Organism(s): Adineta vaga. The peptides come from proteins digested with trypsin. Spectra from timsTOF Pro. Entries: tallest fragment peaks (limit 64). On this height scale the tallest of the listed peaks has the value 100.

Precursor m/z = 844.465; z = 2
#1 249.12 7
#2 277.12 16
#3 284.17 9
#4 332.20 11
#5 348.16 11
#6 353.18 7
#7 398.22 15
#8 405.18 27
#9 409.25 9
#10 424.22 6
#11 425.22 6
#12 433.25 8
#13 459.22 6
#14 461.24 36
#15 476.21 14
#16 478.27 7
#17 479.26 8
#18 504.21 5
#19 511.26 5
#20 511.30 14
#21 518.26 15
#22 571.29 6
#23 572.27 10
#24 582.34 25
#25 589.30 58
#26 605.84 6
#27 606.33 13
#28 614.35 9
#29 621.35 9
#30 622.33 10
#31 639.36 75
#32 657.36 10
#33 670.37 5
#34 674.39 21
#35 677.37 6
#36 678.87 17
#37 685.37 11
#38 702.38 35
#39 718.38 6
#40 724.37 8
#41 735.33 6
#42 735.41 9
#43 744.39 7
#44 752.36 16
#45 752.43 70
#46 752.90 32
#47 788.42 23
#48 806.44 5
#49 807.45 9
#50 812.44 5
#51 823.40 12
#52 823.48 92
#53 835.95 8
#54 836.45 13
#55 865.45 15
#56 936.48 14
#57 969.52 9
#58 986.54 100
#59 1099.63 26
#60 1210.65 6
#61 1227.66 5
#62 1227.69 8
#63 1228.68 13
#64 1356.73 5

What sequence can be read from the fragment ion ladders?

The precursor at m/z 844.465, charge 2+, has a neutral mass of 1686.915 Da.

y ladder, read from the C-terminal end, beginning with water plus a proton (19.018):
y2 284.17: +265.15 = perhaps H + K (order unknown)
y3 398.22: +114.05 = N
y4 511.30: +113.08 = L/I
y5 582.34: +71.04 = A
y6 639.36: +57.02 = G
y7 752.43: +113.07 = L/I
y8 823.48: +71.05 = A
y9 986.54: +163.06 = Y
y10 1099.63: +113.09 = L/I
y11 1227.69: +128.06 = Q
y12 1356.73: +129.04 = E
From the end of the y ladder to the whole peptide (MH+): 331.19 = residues left unassigned

We read the b series from the N-terminus, starting from a proton (1.007):
b 332.20: +331.19 = residues left unassigned
b 461.24: +129.04 = E
b 589.30: +128.06 = Q
b 702.38: +113.08 = L/I
b 865.45: +163.07 = Y
b 936.48: +71.03 = A

So far the sequence reads <331.19>EQLYALGALN<265.15>, with masses in place of the unread parts. Each L may be isoleucine.

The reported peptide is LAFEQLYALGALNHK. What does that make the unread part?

The gap of 331.19 is LAF, calculated 331.190.
The gap of 265.15 is HK, calculated 265.154.
Peptide mass: 1686.909 Da (calculated).

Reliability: firm
Labelled peaks: 249.12 internal-FE-CO; 277.12 internal-FE; 284.17 y2; 332.20 b3; 348.16 internal-AFE; 398.22 y3; 405.18 internal-FEQ; 433.25 a4; 461.24 b4; 476.21 internal-AFEQ; 511.30 y4; 518.26 internal-FEQL; 571.29 b5-H2O; 572.27 b5-NH3; 582.34 y5; 589.30 b5; 605.84 y11-NH3^2; 614.35 y11^2; 622.33 y6-NH3; 639.36 y6; 674.39 a6; 678.87 y12^2; 685.37 b6-NH3; 702.38 b6; 735.41 y7-NH3; 752.43 y7; 806.44 y8-NH3; 823.48 y8; 835.95 precursor-NH3^2; 836.45 precursor-NH3^2 isotope; 865.45 b7; 936.48 b8; 969.52 y9-NH3; 986.54 y9; 1099.63 y10; 1210.65 y11-NH3; 1227.69 y11; 1356.73 y12